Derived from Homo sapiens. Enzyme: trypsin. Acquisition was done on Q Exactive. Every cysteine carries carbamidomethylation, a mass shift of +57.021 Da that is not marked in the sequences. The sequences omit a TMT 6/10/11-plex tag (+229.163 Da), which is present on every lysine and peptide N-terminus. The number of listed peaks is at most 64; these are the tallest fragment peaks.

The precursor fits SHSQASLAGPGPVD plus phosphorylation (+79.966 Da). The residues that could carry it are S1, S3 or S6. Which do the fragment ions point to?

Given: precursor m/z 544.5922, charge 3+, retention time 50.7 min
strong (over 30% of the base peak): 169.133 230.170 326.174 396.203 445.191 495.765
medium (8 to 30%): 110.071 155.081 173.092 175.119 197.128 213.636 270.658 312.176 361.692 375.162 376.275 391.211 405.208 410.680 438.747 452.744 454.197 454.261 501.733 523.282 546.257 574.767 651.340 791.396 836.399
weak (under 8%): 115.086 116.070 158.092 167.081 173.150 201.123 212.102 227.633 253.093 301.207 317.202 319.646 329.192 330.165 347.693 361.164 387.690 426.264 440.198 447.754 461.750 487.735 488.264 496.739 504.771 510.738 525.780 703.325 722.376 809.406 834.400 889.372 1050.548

Ion(s) b2²⁺ at 227.633, b1 at 317.202 and b2 at 454.261: match for S3, no match for S1. Looking at b4²⁺ at 375.162 and b5²⁺ at 410.680, the match is with S3, not with S6. It is on S3, making the peptide SHS(+79.97)QASLAGPGPVD.

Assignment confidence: 0.99
Fragment assignments: 330.165 [y3], 317.202 [b1], 454.261 [b2], 227.633 [b2²⁺], 375.162 [b4²⁺], 410.680 [b5²⁺], 454.197 [b6²⁺], 510.738 [b7²⁺], 546.257 [b8²⁺], 574.767 [b9²⁺], 523.282 [b3-H3PO4], 651.340 [b4-H3PO4], 326.174 [b4-H3PO4²⁺], 722.376 [b5-H3PO4], 361.692 [b5-H3PO4²⁺], 809.406 [b6-H3PO4], 889.372 [b6-H2O], 405.208 [b6-H3PO4²⁺], 445.191 [b6-H2O²⁺], 461.750 [b7-H3PO4²⁺], 501.733 [b7-H2O²⁺], 1050.548 [b9-H3PO4], 525.780 [b9-H3PO4²⁺], 426.264 [a2], 155.081 [GP internal], 169.133 [PV-CO internal], 197.128 [PV internal], 201.123 [SL internal], 212.102 [GPG internal], 110.071 [H immonium], 230.170 [tag ion]